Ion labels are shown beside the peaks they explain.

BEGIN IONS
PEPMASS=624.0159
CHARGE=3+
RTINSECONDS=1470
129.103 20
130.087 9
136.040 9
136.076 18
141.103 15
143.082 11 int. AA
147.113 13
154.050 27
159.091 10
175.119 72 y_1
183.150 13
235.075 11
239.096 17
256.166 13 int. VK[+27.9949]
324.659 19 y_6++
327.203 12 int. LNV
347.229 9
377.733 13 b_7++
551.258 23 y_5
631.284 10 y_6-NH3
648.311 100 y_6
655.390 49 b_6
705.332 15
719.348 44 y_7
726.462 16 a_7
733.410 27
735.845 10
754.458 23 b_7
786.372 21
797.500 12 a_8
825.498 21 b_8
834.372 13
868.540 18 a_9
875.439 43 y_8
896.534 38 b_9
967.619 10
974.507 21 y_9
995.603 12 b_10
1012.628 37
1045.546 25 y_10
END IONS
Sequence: LRGTLNVAAVK[+27.9949]APGFGDR
Posterior probability: 90%
Other possibilities: nothing close
Mods: formylation on K11; Theoretical neutral mass: 1869.0221 Da; Bond coverage: 9 of 17; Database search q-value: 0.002; Protein match: Chaperonin GroEL (groEL, A0A0K2G9S5); Organism: Nitrospira moscoviensis; Observed mass: 1869.026 Da; Order not shown by the fragments: L1-N6, G14-D17

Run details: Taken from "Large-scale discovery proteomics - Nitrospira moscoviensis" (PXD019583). Source organism: Nitrospira moscoviensis. Conditions of this sample: strain: M-1; genome: NZ_CP011801.1; material: cells; medium: NOB mineral salts medium with nitrite; setting: membrane bioreactor, steady state; extract: membrane protein fraction (DDM solubilised). Cleavage enzyme: trypsin. Which instrument? Q Exactive.